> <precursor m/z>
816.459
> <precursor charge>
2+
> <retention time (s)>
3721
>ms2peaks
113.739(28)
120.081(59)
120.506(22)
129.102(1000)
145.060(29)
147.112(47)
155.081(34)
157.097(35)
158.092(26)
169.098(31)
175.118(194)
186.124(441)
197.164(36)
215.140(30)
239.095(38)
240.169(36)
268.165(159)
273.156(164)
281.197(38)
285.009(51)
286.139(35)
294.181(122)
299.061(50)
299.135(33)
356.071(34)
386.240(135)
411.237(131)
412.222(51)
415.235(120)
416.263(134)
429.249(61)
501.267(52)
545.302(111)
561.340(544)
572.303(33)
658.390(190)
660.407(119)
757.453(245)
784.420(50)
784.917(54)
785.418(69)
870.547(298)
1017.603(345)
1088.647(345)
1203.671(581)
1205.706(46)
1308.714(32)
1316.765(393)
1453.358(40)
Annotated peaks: 175.118 [y1], 416.263 [y3], 545.302 [y4], 658.390 [y5], 757.453 [y6], 870.547 [y7], 1017.603 [y8], 1088.647 [y9], 1203.671 [y10], 1316.765 [y11], 429.249 [b4], 158.092 [y1-NH3], 299.135 [b3-NH3], 411.237 [b4-H2O], 412.222 [b4-NH3], 186.124 [internal GK], 120.081 [Imm-F]
Potential peptides:
  [Carbamyl]-SGKLDAFLVLEQLR	99%
Chemical formula: C73H122N20O22
Intensity explained: 52%
Protein: Myosin-11 (MYH11, P35749)
Location: 687-700
Precursor neutral mass: 1630.903 Da
Order taken from the database: S1-K3, Q12-L13

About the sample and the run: The sample derives from Homo sapiens. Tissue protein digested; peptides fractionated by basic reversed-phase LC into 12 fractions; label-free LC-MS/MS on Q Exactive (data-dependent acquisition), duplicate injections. The sample: material: lung tissue; clinical group: adjacent non-tumor lung; method: label-free LC-MS/MS, Q Exactive, basic reversed-phase fractionation; fraction: bRPLC fraction 11. Digested with trypsin. The technique used to fragment the peptides was HCD.